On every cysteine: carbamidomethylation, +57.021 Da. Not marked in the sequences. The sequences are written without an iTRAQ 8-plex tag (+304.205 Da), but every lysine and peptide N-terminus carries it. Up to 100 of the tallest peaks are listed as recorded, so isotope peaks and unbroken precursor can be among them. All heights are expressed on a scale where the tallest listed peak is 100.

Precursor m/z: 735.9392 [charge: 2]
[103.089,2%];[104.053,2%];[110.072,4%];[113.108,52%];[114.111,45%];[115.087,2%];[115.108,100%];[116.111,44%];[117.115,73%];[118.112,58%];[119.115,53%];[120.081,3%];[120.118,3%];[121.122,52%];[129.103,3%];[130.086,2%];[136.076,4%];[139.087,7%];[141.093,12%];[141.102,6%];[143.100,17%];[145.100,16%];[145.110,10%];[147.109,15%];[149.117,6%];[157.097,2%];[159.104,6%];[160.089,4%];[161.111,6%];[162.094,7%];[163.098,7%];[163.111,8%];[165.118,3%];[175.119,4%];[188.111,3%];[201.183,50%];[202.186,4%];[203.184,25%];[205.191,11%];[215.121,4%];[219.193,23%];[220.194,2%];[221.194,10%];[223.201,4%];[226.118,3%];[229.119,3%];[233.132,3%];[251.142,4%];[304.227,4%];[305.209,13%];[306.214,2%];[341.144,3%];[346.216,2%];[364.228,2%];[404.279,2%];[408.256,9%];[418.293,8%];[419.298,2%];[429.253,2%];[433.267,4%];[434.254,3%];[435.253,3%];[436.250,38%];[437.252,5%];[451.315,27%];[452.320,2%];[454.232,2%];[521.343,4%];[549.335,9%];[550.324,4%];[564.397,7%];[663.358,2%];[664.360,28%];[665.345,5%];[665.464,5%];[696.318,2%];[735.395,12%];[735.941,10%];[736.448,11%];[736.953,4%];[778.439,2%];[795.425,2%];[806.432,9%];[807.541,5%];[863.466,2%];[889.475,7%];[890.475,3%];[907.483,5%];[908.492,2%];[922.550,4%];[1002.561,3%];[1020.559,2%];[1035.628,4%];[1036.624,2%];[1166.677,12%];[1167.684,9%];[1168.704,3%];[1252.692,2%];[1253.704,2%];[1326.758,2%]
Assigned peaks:
mz,ion
451.315,y1 +K
564.397,y2 +L
922.550,y6
1035.628,y7 +I
436.250,b1 +M
549.335,b2 +I
664.360,b3 +D
806.432,b5 +AA
907.483,b6 +T
1020.559,b7 +L
889.475,b6-H2O
1002.561,b7-H2O
408.256,a1
521.343,a2
778.439,a5
735.941,parent²⁺
104.053,M immonium
305.209,tag ion
113.108,tag reporter
114.111,tag reporter
115.108,tag reporter
116.111,tag reporter
117.115,tag reporter
118.112,tag reporter
119.115,tag reporter
120.118,tag reporter
121.122,tag reporter
306.214,tag ion iso1
437.252,b1 iso1
452.320,y1 iso1
736.448,parent²⁺ iso1
736.953,parent²⁺ iso2
890.475,b6-H2O iso1
908.492,b6 iso1
1036.624,y7 iso1
Best candidate: MIDAATLK
Confidence: very high, 98%
Not ruled out: n/a
Elemental formula: C51[13C]14H115N15[15N]2O18S
Monoisotopic mass: 1469.8737 Da
Precursor error: -6.7 ppm
Share of listed intensity explained: 63%
Bonds covered: 6 of 7
Precursor neutral mass: 1469.864 Da
Residues the ladder does not order: none

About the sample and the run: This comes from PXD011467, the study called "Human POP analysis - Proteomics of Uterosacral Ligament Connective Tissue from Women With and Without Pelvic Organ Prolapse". Organism(s): Homo sapiens. Tissue ground in liquid nitrogen, extracted in SDS/DTT/Tris buffer at 95 °C with sonication, tryptic digestion, iTRAQ labelling, LC-MS/MS on a Q Exactive. The sample: material: uterosacral ligament connective tissue. Proteolytic enzyme: trypsin. Instrument for these spectra: Q Exactive.